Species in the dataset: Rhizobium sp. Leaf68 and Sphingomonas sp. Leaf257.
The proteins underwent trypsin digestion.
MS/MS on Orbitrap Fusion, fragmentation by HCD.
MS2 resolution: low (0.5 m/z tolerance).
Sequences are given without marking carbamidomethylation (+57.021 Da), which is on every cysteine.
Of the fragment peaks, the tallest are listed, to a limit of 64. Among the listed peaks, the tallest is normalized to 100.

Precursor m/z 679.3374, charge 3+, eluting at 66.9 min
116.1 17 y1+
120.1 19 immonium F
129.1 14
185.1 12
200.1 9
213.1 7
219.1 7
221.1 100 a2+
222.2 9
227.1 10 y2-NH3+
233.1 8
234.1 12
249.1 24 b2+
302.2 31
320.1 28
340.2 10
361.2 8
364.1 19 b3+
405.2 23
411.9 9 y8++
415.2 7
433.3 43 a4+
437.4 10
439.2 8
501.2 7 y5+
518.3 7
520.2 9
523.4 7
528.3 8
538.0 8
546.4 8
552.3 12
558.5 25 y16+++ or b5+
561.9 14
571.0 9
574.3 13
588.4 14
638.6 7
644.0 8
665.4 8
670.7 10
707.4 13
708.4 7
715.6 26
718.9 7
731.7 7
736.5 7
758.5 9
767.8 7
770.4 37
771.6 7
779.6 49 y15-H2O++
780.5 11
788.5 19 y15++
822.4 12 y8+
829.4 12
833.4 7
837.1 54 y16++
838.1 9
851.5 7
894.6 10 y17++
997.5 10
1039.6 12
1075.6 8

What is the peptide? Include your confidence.
TFDPPEILATEPSHGEAKP
Confidence: very high

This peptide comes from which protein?
MFS transporter (HKX05_06975, A0A7Y7QTZ6, Sphingomonas sanguinis), residues 432 to 450 (other genes whose proteins hold it: 3).